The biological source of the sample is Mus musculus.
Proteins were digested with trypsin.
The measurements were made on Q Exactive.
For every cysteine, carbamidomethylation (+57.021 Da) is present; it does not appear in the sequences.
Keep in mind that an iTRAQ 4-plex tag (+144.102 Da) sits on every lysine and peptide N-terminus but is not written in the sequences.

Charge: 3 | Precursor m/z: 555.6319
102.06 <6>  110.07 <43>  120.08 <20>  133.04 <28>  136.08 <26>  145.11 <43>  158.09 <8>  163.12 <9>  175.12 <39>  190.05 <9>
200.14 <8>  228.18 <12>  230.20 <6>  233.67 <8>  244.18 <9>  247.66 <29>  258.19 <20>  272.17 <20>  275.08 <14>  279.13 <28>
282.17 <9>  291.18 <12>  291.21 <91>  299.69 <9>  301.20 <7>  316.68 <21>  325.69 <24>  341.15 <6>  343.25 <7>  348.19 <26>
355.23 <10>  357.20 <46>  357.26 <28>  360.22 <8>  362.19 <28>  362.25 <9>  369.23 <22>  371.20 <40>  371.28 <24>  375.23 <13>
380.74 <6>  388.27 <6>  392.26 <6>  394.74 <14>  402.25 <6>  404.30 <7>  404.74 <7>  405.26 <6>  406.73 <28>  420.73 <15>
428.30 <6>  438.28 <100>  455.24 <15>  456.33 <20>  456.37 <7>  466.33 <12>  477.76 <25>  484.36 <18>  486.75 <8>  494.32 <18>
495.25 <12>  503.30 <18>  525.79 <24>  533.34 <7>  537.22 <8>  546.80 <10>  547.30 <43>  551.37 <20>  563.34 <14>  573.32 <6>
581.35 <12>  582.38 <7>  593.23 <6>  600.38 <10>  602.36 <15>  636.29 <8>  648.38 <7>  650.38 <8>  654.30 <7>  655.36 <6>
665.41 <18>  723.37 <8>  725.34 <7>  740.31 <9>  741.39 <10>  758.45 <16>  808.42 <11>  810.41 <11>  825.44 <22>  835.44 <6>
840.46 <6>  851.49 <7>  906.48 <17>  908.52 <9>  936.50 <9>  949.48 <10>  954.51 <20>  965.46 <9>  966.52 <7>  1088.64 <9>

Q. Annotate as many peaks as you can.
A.
  291.21 y1+ +K
  438.28 y2+ +F
  551.37 y3+ +I
  665.41 y4+ +N
  825.44 y5+ +C
  258.19 b1+ +I
  357.26 b2+ +V
  494.32 b3+ +H
  247.66 b3++
  581.35 b4+ +S
  291.18 b4++
  741.39 b5+ +C
  371.20 b5++
  840.46 b6+ +V
  420.73 b6++
  648.38 y4-NH3+
  808.42 y5-NH3+
  563.34 b4-H2O+
  282.17 b4-H2O++
  723.37 b5-H2O+
  362.19 b5-H2O++
  230.20 a1+
  466.33 a3+
  110.07 immonium H
  120.08 immonium F
  133.04 immonium C(cam)
  145.11 tag ion

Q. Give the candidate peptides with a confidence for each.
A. IVHSCVCNIFK (near certain)

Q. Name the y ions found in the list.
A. y1, y2, y3, y4 and y5.

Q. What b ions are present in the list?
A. b1, b2, b3, b4, b5 and b6.

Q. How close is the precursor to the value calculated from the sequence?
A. The deviation from the calculated m/z of 555.6333 is -2.6 ppm.

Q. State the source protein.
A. Fibrous sheath-interacting protein 2 (Fsip2, A2ARZ3), residues 6013 to 6023.